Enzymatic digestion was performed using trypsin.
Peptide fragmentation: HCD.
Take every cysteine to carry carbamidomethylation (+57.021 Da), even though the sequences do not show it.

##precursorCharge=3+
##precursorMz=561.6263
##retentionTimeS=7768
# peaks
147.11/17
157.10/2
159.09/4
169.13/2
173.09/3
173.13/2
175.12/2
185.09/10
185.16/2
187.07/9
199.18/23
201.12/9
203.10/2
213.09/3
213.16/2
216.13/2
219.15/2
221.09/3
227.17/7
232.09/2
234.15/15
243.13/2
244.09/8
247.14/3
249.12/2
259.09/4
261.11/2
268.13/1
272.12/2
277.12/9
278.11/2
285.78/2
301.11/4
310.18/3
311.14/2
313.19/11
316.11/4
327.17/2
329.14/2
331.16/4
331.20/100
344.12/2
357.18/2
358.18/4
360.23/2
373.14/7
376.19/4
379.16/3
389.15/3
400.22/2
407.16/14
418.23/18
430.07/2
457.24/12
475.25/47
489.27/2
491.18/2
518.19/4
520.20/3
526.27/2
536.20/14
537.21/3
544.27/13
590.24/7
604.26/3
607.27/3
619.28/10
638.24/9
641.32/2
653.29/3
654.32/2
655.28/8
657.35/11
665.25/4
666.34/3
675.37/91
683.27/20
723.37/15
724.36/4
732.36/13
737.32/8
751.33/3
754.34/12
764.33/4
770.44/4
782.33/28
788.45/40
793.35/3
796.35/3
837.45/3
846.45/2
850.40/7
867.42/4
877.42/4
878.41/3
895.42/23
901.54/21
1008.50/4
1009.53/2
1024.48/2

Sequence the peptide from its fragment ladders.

A precursor at m/z 561.6263 with charge 3+ means a neutral mass of 1681.857 Da.

The y ladder begins at 19.018 (water plus a proton) and is read from the C-terminus:
y1 147.11: +128.09 = K
y2 234.15: +87.04 = S
y3 331.20: +97.05 = P
y4 418.23: +87.03 = S
y5 475.25: +57.02 = G
y7 675.37: +200.12 = maybe L/I + S, or T + V; order not shown
y8 788.45: +113.08 = L/I
y9 901.54: +113.09 = L/I
MH+ minus the last y ion: 781.32 = residues left unassigned

The b ions, taken from the N-terminus, build up from a proton (1.007):
b2 221.09: +220.08 = maybe G + Y; order not shown
b3 278.11: +57.02 = G
b4 407.16: +129.05 = E
b5 536.20: +129.04 = E
b6 683.27: +147.07 = F
b7 782.33: +99.06 = V
b8 895.42: +113.09 = L/I
b9 1008.50: +113.08 = L/I

What the steps support is <220.08>GEEFVLL<200.12>GSPSK; they leave the rest open. L is written for L/I.

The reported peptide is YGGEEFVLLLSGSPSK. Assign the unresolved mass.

YG accounts for the 220.08 gap (calc. 220.085).
LS accounts for the 200.12 gap (calc. 200.116).
Calculated mass 1681.856 Da; observed 1681.857 Da.

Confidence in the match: confident, 99%
Interpreted peaks:
mz,ion
147.11,y1
157.10,y3-H2O²⁺
173.13,int. LS-CO
185.09,int. SP
185.16,int. VL-CO
187.07,int. GE
199.18,int. LL-CO
201.12,int. LS
213.16,int. VL
216.13,y2-H2O
219.15,int. FV-CO
221.09,b2
227.17,int. LL
232.09,int. SGS
234.15,y2
244.09,int. GGE
247.14,int. FV
249.12,int. EF-CO
259.09,int. EE
272.12,int. SPS
277.12,int. EF
278.11,b3
313.19,y3-H2O
316.11,int. GEE
329.14,int. SGSP
331.20,y3
358.18,int. EFV-H2O
360.23,int. FVL
376.19,int. EFV
379.16,a4
389.15,b4-H2O
400.22,y4-H2O
407.16,b4
418.23,y4
457.24,y5-H2O
475.25,y5
489.27,int. EFVL
518.19,b5-H2O
536.20,b5
544.27,y6-H2O
657.35,y7-H2O
665.25,b6-H2O
675.37,y7
683.27,b6
754.34,a7
764.33,b7-H2O
770.44,y8-H2O
782.33,b7
788.45,y8
867.42,a8
895.42,b8
901.54,y9
1008.50,b9